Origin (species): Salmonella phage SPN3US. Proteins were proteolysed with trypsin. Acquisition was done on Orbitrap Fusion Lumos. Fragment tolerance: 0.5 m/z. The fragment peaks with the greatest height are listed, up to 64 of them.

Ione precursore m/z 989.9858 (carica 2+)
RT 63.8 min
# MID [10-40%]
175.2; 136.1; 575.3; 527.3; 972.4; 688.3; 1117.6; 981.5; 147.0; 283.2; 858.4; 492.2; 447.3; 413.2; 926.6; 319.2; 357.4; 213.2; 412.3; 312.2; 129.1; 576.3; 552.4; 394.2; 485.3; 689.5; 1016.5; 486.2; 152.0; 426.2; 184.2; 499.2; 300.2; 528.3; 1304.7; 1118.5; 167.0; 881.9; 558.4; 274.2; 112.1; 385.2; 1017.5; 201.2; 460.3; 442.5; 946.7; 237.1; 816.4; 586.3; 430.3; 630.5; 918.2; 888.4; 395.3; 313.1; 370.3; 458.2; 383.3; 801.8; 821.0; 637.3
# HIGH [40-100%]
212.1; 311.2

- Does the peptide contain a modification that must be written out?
  Nope.

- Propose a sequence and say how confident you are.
  YTPNVTDATEAQIQQATK (near certain)

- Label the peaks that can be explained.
  129.1,y1-H2O
147.0,y1
237.1,a2
319.2,y3
447.3,y4
458.2,b4-H2O
558.4,y5-NH3 or b5-NH3
575.3,y5 or b5
688.3,y6
689.5,y6 isotope
816.4,y7
1016.5,y9
1117.6,y10
1118.5,y10 isotope

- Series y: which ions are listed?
  y1, y3, y4, y6, y7, y9 and y10.

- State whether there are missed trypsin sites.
  No missed sites.